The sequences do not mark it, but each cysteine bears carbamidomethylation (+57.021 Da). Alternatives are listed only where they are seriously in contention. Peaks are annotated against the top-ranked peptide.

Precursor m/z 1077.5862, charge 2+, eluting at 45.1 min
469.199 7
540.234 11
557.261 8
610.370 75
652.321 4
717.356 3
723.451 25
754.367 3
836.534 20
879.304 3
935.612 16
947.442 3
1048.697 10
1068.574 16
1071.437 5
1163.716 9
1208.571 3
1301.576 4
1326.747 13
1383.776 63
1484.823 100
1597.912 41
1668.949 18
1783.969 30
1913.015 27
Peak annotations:
1484.823: y14+
610.370: y6+
1383.776: y13+
1597.912: y15+
1783.969: y17+
1913.015: y18+
723.451: y7+
836.534: y8+
1668.949: y16+
1068.574: prec-H2O++
935.612: y9+
1326.747: y12+
540.234: b5-NH3+
1048.697: y10+
1163.716: y11+
557.261: b5+
469.199: b4-NH3+
652.321: b6-H2O+
1301.576: b12-NH3+
754.367: b7-NH3+
Peptide call: QLEDALTGM[Dioxidation]DLVIIPAGIPR [highly likely]
Calculated mass: 2153.1402 Da
Mass error: +8.2 ppm
Intensity explained: 97%
Measured neutral mass: 2153.158 Da
Order not fixed by the main ion series: Q1-L2, P15-R20

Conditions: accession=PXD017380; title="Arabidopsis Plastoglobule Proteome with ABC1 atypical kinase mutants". This one is from Arabidopsis thaliana. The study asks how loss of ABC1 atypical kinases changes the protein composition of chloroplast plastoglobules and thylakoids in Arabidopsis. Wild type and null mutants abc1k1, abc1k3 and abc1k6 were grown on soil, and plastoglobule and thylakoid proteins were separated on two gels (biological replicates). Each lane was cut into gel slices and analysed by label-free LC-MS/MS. The sample was digested using trypsin. The spectra were recorded on Q Exactive.